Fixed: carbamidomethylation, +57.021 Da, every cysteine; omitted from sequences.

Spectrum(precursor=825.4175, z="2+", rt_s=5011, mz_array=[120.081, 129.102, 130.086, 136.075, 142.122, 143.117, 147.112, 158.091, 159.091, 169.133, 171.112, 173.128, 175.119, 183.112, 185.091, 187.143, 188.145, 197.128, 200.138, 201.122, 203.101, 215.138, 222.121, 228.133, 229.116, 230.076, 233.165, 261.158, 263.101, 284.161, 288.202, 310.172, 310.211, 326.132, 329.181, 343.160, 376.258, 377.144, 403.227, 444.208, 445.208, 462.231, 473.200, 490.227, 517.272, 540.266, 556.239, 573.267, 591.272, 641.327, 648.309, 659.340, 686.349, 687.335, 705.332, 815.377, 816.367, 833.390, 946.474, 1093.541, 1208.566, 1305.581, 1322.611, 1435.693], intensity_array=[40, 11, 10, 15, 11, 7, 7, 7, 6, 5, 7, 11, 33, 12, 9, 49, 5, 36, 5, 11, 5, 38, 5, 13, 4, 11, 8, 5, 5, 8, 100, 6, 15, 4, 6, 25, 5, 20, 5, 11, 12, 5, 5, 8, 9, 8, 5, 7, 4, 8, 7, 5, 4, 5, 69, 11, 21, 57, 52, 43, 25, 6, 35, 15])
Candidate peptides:
1. ITLNDFLQGMNDIR - 0.99
Molecular formula: C71H116N20O23S
Calculated monoisotopic mass: 1648.8243 Da
Share of listed intensity explained: 81%
Protein: ATPase family gene 2 protein homolog A (Afg2a, Q3UMC0)
Position in protein: 597-610
Protein's organism: Mus musculus
Observed mass: 1648.820 Da
Ions assigned: 288.202 = y2 | 705.332 = y6 | 833.390 = y7 | 946.474 = y8 | 187.143 = a2 | 1093.541 = y9 | 120.081 = imm F | 215.138 = b2 | 197.128 = b2-H2O | 1322.611 = y11 | 175.119 = y1 | 1208.566 = y10 | 343.160 = LND internal | 816.367 = y7-NH3 | 377.144 = NDF internal | 310.211 = b3-H2O | 1435.693 = y12 | 228.133 = LN internal | 230.076 = ND internal | 201.122 = DI-CO internal | 444.208 = TLND internal | 815.377 = y7-H2O | 517.272 = y4 | 490.227 = LNDF internal | 233.165 = FL-CO internal | 540.266 = b5-NH3 | 648.309 = y5 | 158.091 = y1-NH3 | 1305.581 = y11-NH3 | 329.181 = TLN internal | 200.138 = LN-CO internal | 261.158 = FL internal | 687.335 = b6-NH3 | 403.227 = y3 | 188.145 = a2 iso1 | 263.101 = DF internal | 686.349 = b6-H2O | 229.116 = DI internal

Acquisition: The sample was prepared from Mus musculus. Proteolytic enzyme: trypsin. How were the spectra acquired? On Q Exactive HF, using HCD.